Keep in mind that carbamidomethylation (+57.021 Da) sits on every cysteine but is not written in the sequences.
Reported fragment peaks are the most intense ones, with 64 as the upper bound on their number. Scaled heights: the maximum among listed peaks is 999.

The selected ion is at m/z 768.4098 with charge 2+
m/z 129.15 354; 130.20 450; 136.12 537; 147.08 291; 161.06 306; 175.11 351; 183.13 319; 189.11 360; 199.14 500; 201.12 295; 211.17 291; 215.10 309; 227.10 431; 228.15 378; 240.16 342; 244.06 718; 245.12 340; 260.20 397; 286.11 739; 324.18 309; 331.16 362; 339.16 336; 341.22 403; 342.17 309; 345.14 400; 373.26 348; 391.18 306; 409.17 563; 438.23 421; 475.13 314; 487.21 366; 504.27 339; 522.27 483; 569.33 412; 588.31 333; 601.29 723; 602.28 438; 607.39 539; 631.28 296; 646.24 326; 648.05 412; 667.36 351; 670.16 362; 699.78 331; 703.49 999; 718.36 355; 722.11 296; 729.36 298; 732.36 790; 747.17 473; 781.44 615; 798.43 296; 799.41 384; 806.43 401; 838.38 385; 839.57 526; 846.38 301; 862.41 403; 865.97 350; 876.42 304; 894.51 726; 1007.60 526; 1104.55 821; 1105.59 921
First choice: TSDQPIINYMILK [confident]
Modified residues: none
Chemical formula: C69H114N16O21S
Theoretical neutral mass: 1534.8065 Da
Mass error: -1.0 ppm
Share of listed intensity explained: 25%
Bond coverage: 10 of 12
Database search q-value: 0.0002
Protein: Methionine synthase (Tery_2520, Q111U8)
Measured neutral mass: 1534.805 Da
Residues the ladder does not order: T1-S2, D3-Q4
Peaks accounted for: 129.15 (y1-H2O); 136.12 (immonium Y); 147.08 (y1); 161.06 (a2); 189.11 (b2); 260.20 (y2); 286.11 (b3-H2O); 373.26 (y3); 391.18 (y6 2+); 504.27 (y4); 667.36 (y5); 781.44 (y6); 894.51 (y7); 1007.60 (y8); 1104.55 (y9)

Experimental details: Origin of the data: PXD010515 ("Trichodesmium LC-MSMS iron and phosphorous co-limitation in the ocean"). Source organism: Trichodesmium erythraeum IMS101. The digesting enzyme was trypsin. The mass spectrometer was Orbitrap Fusion. The fragment scans are low resolution (about ±0.5 m/z).